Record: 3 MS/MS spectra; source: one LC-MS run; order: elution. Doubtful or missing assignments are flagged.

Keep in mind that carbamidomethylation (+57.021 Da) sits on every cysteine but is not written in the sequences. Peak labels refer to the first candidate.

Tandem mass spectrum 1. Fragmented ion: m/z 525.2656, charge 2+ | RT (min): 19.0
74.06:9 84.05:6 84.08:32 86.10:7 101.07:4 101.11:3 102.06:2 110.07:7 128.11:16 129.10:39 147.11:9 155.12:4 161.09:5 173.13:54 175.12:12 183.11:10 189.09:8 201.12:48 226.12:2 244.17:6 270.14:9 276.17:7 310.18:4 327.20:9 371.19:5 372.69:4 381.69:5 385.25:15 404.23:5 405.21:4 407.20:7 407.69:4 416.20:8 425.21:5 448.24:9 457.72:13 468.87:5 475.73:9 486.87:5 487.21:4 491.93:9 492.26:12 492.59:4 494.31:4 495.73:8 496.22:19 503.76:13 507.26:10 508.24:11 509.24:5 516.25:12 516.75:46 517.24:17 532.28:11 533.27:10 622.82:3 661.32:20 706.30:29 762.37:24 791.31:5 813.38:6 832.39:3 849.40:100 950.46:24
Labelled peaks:
175.12,y1
276.17,y2
405.21,y3
533.27,y4
661.32,y5
762.37,y6
381.69,y6^2
849.40,y7
425.21,y7^2
950.46,y8
475.73,y8^2
201.12,b2
372.69,y6-H2O^2
832.39,y7-NH3
416.20,y7-H2O^2
183.11,b2-H2O
270.14,b3-H2O
371.19,b4-H2O
173.13,a2
516.75,precursor-NH3^2
161.09,int(TS-CO)
189.09,int(TS)
74.06,imm T
84.05,imm Q-NH3
101.07,imm Q
Peptide matches:
1. VTSTQQQ(+0.98)TR (prob. 0.45)
2. VTSTQ(+0.98)QQTR (prob. 0.35)
3. VTSTQQ(+0.98)QTR (prob. 0.20)
Protein: Paxillin (PXN, P49023)

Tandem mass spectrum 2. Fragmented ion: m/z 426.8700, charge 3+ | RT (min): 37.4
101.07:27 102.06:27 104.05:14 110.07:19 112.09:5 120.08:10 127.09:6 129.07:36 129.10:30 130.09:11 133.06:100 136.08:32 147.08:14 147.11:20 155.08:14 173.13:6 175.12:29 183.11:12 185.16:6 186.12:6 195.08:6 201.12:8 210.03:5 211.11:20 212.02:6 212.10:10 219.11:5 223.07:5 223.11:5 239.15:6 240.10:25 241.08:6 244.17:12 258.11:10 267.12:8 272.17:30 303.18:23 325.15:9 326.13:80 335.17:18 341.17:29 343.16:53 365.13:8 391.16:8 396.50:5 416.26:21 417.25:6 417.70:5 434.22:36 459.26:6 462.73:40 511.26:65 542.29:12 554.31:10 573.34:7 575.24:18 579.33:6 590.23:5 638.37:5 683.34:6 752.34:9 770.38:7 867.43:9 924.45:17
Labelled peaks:
175.12,y1
554.31,y4
683.34,y5
770.38,y6
867.43,y7
434.22,y7^2
924.45,y8
462.73,y8^2
511.26,y9^2
341.17,y9^3
258.11,b2
240.10,b2-H2O
241.08,b2-NH3
101.07,a1
102.06,imm E
110.07,imm H
112.09,imm R-NH3
Peptide matches:
1. QQ(+0.98)PGPSEHIER (prob. 0.70)
2. Q(+0.98)QPGPSEHIER (prob. 0.20)
Protein: Vasodilator-stimulated phosphoprotein (VASP, P50552)

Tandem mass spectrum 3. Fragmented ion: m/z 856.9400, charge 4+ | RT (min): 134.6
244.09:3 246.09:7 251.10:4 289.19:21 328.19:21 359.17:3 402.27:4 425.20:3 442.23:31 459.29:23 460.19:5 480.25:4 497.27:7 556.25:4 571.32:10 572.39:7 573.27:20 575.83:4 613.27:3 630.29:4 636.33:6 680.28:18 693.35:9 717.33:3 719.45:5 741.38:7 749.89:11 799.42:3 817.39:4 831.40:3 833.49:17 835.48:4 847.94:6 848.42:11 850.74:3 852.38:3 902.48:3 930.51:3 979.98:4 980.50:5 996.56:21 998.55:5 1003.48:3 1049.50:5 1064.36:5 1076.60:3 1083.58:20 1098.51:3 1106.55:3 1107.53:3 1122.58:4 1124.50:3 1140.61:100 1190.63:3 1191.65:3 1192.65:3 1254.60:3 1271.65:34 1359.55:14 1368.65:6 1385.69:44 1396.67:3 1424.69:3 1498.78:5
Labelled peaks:
289.19,y3
402.27,y4
459.29,y5
719.45,y7
833.49,y8
996.56,y9
1083.58,y10
1140.61,y11
1271.65,y12
636.33,y12^2
1385.69,y13
693.35,y13^2
1498.78,y14
749.89,y14^2
799.42,y15^2
1122.58,y11-H2O
1368.65,y13-NH3
741.38,y14-NH3^2
848.42,y16-NH3^2
246.09,int(NM)
251.10,int(SY)
328.19,int(DVI)
359.17,int(INM)
442.23,int(DVIN)
Peptide matches:
1. (+43.01)-YNWTFRFTGRVIKDVINMGSYNFLGLAAK (prob. 0.90)
Mods: carbamylation on the N-terminus; Formula: C159H238N42O41S; Intensity explained: 67%; Protein: Serine palmitoyltransferase 3 (SPTLC3, Q9NUV7)

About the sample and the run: Sampled organism(s): Homo sapiens. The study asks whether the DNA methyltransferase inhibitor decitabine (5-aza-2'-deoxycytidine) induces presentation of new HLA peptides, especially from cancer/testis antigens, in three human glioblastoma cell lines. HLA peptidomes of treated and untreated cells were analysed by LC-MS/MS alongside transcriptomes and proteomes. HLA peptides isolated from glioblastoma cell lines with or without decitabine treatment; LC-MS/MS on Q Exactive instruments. The sample: material: glioblastoma cell line cells. MS/MS fragmentation: HCD.